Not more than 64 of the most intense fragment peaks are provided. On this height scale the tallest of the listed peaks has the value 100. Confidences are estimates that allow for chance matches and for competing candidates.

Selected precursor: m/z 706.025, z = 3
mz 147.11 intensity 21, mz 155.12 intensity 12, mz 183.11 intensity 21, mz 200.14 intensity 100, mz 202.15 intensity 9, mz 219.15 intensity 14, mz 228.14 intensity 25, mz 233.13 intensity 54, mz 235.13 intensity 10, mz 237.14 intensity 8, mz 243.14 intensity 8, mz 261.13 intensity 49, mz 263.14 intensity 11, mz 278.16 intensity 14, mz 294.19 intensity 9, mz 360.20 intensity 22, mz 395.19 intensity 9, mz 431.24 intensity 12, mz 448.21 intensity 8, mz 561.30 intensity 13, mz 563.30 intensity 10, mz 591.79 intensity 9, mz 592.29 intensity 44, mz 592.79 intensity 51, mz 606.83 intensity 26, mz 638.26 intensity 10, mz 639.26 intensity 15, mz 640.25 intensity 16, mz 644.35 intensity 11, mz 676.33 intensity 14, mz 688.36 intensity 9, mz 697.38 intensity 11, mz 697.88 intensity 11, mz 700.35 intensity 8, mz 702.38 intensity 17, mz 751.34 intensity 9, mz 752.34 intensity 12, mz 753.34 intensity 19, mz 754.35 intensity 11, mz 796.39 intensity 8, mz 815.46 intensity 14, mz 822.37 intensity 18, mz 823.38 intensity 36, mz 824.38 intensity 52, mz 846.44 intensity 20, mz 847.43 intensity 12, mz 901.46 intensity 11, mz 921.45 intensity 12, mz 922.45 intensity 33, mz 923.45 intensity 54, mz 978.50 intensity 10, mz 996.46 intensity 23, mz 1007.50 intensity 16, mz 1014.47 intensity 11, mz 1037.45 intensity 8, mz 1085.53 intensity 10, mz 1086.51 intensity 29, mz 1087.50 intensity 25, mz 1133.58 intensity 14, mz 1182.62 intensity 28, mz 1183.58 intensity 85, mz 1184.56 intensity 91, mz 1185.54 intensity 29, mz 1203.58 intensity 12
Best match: KC[+57.0215]LELFSELAEDKENYK - 90%
Modified residues: carbamidomethylation on C2
Chemical formula: C93H146N22O32S
Calculated monoisotopic mass: 2115.0194 Da
Explained intensity: 6%
Backbone bonds with an ion: 5 of 16
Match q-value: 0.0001
Protein match: Heat shock protein HSP 90-beta (HSP90AB1, P08238)
Taxon: Homo sapiens
Observed mass: 2115.053 Da
Order not shown by the fragments: K1-L5, F6-E8, A10-E11, D12-Y16
Peak labels:
147.11,y1
796.39,y6
996.46,y8
644.35,b5
1007.50,b8
700.35,precursor-17^3+

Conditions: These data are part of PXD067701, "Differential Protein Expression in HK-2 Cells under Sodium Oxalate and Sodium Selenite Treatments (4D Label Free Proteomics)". The specimen is from Homo sapiens. Sample details: strain: HK-2; material: cells; treatment: sodium oxalate. The digest was prepared with trypsin. Peptides were fragmented with HCD and the spectra were recorded on Q Exactive.